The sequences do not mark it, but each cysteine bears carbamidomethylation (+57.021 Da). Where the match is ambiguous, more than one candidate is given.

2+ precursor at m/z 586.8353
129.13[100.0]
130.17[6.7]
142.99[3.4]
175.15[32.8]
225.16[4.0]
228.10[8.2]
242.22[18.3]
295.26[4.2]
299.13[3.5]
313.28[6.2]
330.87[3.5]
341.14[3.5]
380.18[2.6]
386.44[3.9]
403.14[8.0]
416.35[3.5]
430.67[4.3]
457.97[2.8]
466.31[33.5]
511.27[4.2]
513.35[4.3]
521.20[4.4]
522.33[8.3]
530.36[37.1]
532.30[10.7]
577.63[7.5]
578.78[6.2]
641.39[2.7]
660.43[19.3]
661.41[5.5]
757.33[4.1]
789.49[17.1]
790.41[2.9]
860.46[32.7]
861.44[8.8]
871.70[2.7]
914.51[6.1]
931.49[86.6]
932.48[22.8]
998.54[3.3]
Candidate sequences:
- LKAAEKELDR: 99%
Mods: none
Intensity explained: 68%
Cleavages seen: 8 of 9
Source protein: Alanine--tRNA ligase (alaS, A0QWQ4)
Protein positions: 756-765
Protein's organism: Mycolicibacterium smegmatis
Residues whose order the peaks leave open: L8-D9
Peak annotations: 175.15: y1 | 225.16: b2-NH3 | 242.22: b2 | 295.26: b3-H2O | 313.28: b3 | 330.87: y5²⁺ | 403.14: y3 | 430.67: y7²⁺ | 466.31: y8²⁺ | 513.35: b5 | 530.36: y9²⁺ | 532.30: y4 | 641.39: b6 | 660.43: y5 | 661.41: y5 iso1 | 789.49: y6 | 790.41: y6 iso1 | 860.46: y7 | 861.44: y7 iso1 | 914.51: y8-NH3 | 931.49: y8 | 932.48: y8 iso1 | 998.54: b9

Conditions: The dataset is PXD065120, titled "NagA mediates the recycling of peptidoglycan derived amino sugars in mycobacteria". Material from Mycolicibacterium smegmatis was analysed. Sample conditions: material: whole cells; medium: Middlebrook 7H9; time: mid-exponential phase (OD600 0.8); genotype: wild type. Digest: trypsin. Mass spectrometer used: Orbitrap Fusion. The fragment scans are low resolution (about ±0.5 m/z).